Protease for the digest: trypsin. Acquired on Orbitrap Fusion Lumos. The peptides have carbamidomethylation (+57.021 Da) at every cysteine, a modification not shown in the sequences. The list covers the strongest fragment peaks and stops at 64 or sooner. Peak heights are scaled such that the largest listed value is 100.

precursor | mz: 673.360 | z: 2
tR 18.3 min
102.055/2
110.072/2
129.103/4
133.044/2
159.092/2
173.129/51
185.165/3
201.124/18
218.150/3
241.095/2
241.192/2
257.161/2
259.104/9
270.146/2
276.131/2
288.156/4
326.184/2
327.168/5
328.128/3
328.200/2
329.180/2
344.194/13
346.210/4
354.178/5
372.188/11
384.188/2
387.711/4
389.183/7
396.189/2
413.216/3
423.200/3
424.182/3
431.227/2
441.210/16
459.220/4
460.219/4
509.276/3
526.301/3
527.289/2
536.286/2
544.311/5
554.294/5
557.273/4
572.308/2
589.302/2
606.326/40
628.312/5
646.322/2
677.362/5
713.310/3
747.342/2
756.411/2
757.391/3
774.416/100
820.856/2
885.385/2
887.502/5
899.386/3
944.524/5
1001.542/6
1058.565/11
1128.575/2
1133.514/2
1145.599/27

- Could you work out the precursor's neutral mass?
  Applying (m/z − 1.00728) × 2 yields 1344.705 Da.

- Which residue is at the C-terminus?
  Lysine, symbol K.

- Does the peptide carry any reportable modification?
  No reportable modification.

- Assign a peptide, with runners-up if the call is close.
  SISGGGLPAPYQAK (confidence 99%)

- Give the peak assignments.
  y1-H2O at 129.103 | a2 at 173.129 | b2 at 201.124 | y2 at 218.150 | SGGG internal at 259.104 | b3-H2O at 270.146 | b3 at 288.156 | b4-H2O at 327.168 | y3-H2O at 328.200 | y3-NH3 at 329.180 | y3 at 346.210 | b5-H2O at 384.188 | y7++ at 387.711 | PYQ internal at 389.183 | a6 at 431.227 | b6-H2O at 441.210 | b6 at 459.220 | APYQ internal at 460.219 | y4 at 509.276 | a7 at 544.311 | b7-H2O at 554.294 | PAPYQ internal at 557.273 | b7 at 572.308 | y5-NH3 at 589.302 | y5 at 606.326 | PAPYQA internal at 628.312 | y6 at 677.362 | y7-NH3 at 757.391 | y7 at 774.416 | y8 at 887.502 | y9 at 944.524 | y10 at 1001.542 | y11 at 1058.565 | b12 at 1128.575 | y12 at 1145.599

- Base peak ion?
  The peak at m/z 774.416 is assigned to y7, which represents the last 7 residues (PAPYQAK), charge 1+.

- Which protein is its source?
  Carbonic anhydrase 4 (CA4, P22748), residues 99 to 112.

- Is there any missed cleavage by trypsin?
  No missed cleavages.